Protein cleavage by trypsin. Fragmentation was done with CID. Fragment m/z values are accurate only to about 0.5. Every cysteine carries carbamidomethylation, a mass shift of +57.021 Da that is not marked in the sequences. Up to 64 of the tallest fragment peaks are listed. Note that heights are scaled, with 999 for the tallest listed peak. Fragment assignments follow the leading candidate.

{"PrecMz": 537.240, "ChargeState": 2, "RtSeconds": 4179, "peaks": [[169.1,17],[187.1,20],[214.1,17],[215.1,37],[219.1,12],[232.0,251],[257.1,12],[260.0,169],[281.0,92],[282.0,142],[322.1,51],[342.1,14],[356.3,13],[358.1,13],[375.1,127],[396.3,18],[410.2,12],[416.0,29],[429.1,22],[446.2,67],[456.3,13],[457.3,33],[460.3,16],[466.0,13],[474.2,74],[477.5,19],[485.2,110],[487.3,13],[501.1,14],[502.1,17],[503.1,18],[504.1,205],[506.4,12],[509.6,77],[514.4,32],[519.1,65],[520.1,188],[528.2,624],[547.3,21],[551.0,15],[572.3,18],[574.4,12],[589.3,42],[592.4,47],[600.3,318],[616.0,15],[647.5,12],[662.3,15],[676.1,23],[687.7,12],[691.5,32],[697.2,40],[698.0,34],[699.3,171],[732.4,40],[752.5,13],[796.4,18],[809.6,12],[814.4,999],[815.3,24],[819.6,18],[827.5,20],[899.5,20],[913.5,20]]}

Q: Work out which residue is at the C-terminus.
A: R, that is, arginine.

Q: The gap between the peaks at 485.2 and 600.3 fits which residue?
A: The difference is 115.1, which corresponds to aspartate (D), residue mass 115.0.

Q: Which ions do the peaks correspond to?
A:
m/z 814.4: y6
m/z 528.2: p-H2O²⁺
m/z 600.3: y4
m/z 232.0: a2
m/z 699.3: y5
m/z 260.0: b2
m/z 375.1: b3
m/z 485.2: y3
m/z 474.2: b4
m/z 446.2: a4
m/z 322.1: y2
m/z 589.3: b5
m/z 815.3: y6 isotope
m/z 913.5: y7

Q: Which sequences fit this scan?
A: CVDVDYFR (prob. 99%)

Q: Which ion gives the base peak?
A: m/z 814.4 = y6; the last 6 residues (DVDYFR), charge 1+.